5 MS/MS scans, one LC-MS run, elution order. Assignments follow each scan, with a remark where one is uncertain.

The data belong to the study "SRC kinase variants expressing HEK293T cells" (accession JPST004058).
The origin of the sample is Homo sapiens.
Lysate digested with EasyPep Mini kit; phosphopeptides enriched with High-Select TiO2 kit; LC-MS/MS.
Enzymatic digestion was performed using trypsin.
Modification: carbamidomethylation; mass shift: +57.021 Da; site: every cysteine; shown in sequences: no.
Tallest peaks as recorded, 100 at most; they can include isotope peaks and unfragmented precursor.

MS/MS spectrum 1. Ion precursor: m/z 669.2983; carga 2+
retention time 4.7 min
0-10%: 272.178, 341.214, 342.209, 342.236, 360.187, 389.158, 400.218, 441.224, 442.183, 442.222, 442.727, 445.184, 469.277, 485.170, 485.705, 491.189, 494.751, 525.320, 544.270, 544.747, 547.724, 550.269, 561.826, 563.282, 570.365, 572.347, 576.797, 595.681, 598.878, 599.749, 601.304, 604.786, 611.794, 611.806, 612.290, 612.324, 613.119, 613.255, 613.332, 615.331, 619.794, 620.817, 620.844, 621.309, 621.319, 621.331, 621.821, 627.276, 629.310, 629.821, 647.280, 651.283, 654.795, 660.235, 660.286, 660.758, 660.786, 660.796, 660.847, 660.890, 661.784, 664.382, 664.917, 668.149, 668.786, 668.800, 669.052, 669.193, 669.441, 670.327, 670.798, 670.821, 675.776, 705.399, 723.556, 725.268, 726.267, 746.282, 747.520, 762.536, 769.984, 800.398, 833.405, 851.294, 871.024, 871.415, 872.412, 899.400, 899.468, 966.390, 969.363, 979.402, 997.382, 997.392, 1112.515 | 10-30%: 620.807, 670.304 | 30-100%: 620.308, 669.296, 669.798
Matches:
1. RQSS[+79.9663]ADGSQPPK	fairly high
2. RQS[+79.9663]SADGSQPPK	very low
Assignments for the leading candidate:
341.214,y3
441.224,b4-H3PO4
469.277,y4
547.724,b10(2+)
613.332,y6
620.308,prec-H3PO4(2+)
620.807,prec-H3PO4(2+)+i
621.309,prec-H3PO4(2+)+2i
627.276,b6-H3PO4
660.286,prec-H2O(2+)
660.786,prec-NH3(2+)
669.296,prec(2+)
669.798,prec(2+)+i
670.304,prec(2+)+2i
725.268,b6
726.267,b6+i
851.294,b8-H2O
899.400,b9-H3PO4
966.390,y9
997.382,b9

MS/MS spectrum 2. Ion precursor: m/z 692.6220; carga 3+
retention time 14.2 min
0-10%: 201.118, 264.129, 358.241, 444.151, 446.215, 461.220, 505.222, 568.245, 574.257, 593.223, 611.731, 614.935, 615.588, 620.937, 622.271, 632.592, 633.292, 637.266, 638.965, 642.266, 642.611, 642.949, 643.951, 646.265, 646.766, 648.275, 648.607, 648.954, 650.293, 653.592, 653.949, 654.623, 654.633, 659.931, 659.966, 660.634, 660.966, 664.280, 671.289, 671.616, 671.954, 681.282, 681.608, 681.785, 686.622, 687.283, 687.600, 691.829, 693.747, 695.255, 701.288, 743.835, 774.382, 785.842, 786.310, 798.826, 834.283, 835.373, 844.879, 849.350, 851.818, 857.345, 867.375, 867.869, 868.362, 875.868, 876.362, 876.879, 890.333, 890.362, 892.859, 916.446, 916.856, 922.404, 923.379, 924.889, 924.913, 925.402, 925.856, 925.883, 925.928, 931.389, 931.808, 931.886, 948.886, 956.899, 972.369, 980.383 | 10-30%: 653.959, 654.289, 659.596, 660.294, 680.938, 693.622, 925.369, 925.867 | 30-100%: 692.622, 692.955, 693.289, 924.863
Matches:
1. VQAM[+15.9949]QISS[+79.9663]EKEEDDNEK	low
2. VQAM[+15.9949]QIS[+79.9663]SEKEEDDNEK	low
Assignments for the leading candidate:
446.215,b4
505.222,y4
568.245,y9(2+)
574.257,b5
646.265,y11-H3PO4(2+)
646.766,y11-H3PO4(2+)+i
659.596,y16(3+)
659.931,y16(3+)+i
659.966,prec-H3PO4(3+)
664.280,b11(2+)
671.289,prec-CH4SO(3+)
686.622,prec-H2O(3+)
692.622,prec(3+)
692.955,prec(3+)+i
693.289,prec(3+)+2i
693.622,prec(3+)+3i
695.255,y11(2+)
774.382,b7
786.310,b13(2+)
875.868,y15-H3PO4(2+)
876.362,y15-H3PO4(2+)+i
892.859,y15-CH4SO(2+)
923.379,b8-H2O
924.863,y15(2+)
925.369,y15(2+)+i
925.867,y15(2+)+2i
980.383,y16-NH3(2+)

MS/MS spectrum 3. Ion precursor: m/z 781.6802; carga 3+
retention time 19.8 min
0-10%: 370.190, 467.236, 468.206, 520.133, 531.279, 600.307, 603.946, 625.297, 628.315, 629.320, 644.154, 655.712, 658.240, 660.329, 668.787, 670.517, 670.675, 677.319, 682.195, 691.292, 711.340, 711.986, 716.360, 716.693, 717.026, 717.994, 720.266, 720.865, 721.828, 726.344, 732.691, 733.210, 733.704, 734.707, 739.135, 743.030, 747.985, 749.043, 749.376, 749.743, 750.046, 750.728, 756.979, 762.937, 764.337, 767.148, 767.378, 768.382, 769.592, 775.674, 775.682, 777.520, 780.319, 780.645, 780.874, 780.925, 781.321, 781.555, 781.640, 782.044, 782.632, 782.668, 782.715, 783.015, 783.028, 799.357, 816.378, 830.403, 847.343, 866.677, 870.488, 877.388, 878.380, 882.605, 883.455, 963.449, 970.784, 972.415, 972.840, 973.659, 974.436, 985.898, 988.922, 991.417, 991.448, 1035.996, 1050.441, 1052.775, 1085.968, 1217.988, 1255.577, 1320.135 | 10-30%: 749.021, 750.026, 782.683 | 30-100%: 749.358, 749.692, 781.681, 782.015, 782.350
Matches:
1. LPQSSSSESSPPS[+79.9663]PQPTKVS[+79.9663]R	low
2. LPQSSSSESSPPS[+79.9663]PQPT[+79.9663]KVSR	very low
3. LPQSSSSESSPPSPQPT[+79.9663]KVS[+79.9663]R	very low
Assignments for the leading candidate:
600.307,b6
628.315,y11-H3PO4(2+)
668.787,y11-NH3(2+)
749.021,prec-H3PO4(3+)
749.358,prec-H3PO4(3+)+i
749.692,prec-H3PO4(3+)+2i
750.026,prec-H3PO4(3+)+3i
764.337,y13(2+)
767.378,y6
775.674,prec-H2O(3+)
781.681,prec(3+)
782.015,prec(3+)+i
782.350,prec(3+)+2i
782.683,prec(3+)+3i
799.357,b8-NH3
816.378,b8
972.415,b10-H2O

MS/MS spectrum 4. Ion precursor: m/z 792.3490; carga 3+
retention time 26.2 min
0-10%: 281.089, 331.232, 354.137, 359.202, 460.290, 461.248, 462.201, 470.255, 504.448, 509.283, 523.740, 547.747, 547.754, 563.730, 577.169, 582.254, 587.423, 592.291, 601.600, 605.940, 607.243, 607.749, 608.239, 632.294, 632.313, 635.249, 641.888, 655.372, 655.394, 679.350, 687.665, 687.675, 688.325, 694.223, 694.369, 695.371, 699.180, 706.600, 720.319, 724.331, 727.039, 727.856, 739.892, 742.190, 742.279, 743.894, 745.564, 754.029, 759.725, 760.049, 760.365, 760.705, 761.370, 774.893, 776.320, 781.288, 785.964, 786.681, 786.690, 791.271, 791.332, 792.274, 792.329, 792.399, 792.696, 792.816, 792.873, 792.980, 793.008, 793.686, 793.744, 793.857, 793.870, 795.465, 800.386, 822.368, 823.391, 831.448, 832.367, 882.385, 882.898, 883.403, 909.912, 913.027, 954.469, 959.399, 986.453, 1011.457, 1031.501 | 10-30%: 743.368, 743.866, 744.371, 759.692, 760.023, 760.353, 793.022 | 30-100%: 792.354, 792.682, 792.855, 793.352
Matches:
1. TDHGAEIVYKS[+79.9663]PVVS[+79.9663]GDTSPR	high
Assignments:
354.137,b3
359.202,y3
547.747,y10(2+)
582.254,y11-H3PO4(2+)
592.291,b11-H3PO4(2+)
632.294,y6
720.319,y19(3+)
724.331,b7
739.892,b14-H3PO4(2+)
759.692,prec-H3PO4(3+)
760.023,prec-H3PO4(3+)+i
760.353,prec-H3PO4(3+)+2i
781.288,y7-H2O
786.681,prec-NH3(3+)
800.386,y8-H3PO4
823.391,b8
882.898,y15(2+)
883.403,y15(2+)+i
986.453,b9
1011.457,y18(2+)

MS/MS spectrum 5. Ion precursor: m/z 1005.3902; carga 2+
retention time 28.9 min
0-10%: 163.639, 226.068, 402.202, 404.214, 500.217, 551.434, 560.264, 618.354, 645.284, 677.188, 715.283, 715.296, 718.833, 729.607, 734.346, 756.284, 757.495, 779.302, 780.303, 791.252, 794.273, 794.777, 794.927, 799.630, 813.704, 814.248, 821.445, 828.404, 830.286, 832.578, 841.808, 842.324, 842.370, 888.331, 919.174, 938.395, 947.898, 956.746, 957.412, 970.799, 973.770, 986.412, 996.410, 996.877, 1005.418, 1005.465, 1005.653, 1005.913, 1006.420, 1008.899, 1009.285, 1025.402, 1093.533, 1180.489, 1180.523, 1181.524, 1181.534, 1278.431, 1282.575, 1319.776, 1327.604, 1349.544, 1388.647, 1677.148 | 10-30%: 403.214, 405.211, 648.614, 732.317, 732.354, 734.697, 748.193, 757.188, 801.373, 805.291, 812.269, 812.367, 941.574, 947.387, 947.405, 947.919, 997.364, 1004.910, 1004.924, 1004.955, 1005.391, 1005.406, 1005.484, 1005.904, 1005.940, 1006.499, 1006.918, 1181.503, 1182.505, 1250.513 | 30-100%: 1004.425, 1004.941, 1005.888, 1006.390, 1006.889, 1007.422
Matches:
1. SLNSSSSS[+79.9663]PPSS[+79.9663]PTMMPR	very low
2. S[+79.9663]LNSSSSSPPSS[+79.9663]PTMMPR	very low
3. SLNSSS[+79.9663]SSPPSS[+79.9663]PTMMPR	very low
4. SLNSSSS[+79.9663]SPPSS[+79.9663]PTMMPR	very low
Assignments for the leading candidate:
402.202,b4
403.214,y3
404.214,y3+i
645.284,b7-H2O
732.317,b8-H3PO4
732.354,y6
801.373,y7-H3PO4
830.286,b8
996.877,prec-NH3(2+)
1005.391,prec(2+)
1180.489,y10
1278.431,b12